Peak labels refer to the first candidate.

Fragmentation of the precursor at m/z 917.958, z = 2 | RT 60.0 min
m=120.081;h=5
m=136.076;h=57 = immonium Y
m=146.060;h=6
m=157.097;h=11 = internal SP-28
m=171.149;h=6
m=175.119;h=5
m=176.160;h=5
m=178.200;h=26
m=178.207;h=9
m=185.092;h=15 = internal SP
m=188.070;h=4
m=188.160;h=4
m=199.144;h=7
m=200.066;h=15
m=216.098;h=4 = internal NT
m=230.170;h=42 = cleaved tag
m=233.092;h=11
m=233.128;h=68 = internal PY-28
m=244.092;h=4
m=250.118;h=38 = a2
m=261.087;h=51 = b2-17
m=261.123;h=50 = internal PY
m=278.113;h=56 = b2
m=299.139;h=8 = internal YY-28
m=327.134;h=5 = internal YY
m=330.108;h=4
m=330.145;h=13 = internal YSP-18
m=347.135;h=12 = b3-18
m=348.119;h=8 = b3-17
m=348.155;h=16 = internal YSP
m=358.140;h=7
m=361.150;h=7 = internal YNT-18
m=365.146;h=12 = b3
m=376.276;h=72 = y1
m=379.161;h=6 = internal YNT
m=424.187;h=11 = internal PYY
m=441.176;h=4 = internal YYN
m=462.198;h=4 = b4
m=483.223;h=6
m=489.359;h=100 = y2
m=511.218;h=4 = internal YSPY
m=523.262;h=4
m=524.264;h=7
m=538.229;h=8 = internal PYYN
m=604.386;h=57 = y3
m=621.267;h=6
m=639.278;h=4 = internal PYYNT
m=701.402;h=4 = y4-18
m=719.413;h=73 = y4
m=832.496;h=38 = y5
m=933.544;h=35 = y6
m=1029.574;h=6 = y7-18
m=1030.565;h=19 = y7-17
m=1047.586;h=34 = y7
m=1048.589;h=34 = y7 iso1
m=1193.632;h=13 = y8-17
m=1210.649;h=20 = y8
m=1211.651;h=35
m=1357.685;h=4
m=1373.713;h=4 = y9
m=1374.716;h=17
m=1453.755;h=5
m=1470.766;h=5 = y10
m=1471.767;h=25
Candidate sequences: {"NYSPYYNTIDDLK(+229.16)": "99%"}
PTMs: a TMT 6/10/11-plex tag on K13
Chemical formula: C81[13C]4H124N17[15N]O27
Cleavages seen: 11 of 12
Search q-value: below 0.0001
Source protein: Keratin, type I cytoskeletal 9 (KRT9, P35527)
Order taken from the database: N1-Y2

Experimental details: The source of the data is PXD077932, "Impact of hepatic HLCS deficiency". The sample originates from Mus musculus. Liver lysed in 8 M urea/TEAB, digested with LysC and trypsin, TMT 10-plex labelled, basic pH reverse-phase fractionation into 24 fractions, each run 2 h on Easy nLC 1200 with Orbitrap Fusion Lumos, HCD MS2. The sample: run type: fraction series; material: liver; genotype: Hlcs floxed; time: 24 h fasted; tmt mix: eGFP-injected control and iCre-injected Hlcs liver knockout; fraction: 20. Proteolysis was carried out with trypsin. Spectra were acquired by HCD fragmentation; the instrument was Orbitrap Fusion Lumos.